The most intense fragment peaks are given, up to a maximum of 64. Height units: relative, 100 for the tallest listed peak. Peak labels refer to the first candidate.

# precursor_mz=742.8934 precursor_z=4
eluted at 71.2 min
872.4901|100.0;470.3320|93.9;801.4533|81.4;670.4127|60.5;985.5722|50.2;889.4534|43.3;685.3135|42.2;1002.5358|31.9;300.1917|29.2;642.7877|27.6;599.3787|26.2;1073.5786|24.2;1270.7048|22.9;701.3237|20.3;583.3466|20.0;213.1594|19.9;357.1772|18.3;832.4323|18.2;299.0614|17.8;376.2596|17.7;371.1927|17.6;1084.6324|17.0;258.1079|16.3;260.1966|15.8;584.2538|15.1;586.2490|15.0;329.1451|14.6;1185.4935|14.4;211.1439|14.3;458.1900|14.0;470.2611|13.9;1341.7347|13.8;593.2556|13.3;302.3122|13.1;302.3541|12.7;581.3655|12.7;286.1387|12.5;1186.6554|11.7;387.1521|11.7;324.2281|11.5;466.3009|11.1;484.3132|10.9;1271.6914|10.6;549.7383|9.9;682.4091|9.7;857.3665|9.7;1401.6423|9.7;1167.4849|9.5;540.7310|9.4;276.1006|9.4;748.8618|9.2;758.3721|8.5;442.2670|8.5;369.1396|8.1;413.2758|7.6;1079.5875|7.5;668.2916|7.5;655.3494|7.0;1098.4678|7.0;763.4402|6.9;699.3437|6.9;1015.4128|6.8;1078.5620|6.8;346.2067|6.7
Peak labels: 260.1966 y2, 470.3320 y4, 599.3787 y5, 300.1917 y5++, 670.4127 y6, 801.4533 y7, 872.4901 y8, 985.5722 y9, 1084.6324 y10, 1270.7048 y12, 1341.7347 y13, 329.1451 b3, 458.1900 b4, 586.2490 b5, 685.3135 b6, 857.3665 b8, 1401.6423 b14, 581.3655 y5-H2O, 668.2916 b6-NH3, 1098.4678 b11-H2O, 1185.4935 b12-H2O, 211.1439 internal PL, 213.1594 internal VI, 258.1079 internal QE, 286.1387 internal GEV, 324.2281 internal PLL, 357.1772 internal EQV, 369.1396 internal QEE-H2O, 371.1927 internal LAGE, 387.1521 internal QEE
Candidate sequences:
1. AQEEQVGDGTTSVVILAGEVIAMAEPLLK [99%]
Formula: C129H218N32O45S
Bonds covered: 16 of 28
Measured neutral mass: 2967.544 Da
Looks chimeric with: TVVIALGGNAMLQAK (2+), giving 346.2067 y3, 413.2758 b4, 484.3132 b5, 832.4323 y8, 889.4534 y9, 1002.5358 y10, 1073.5786 y11, 1186.6554 y12

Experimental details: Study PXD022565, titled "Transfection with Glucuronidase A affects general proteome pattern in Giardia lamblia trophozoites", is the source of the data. organism=Giardia duodenalis assemblage B. Digest: trypsin. The spectra come from Q Exactive HF, and fragmentation was by HCD.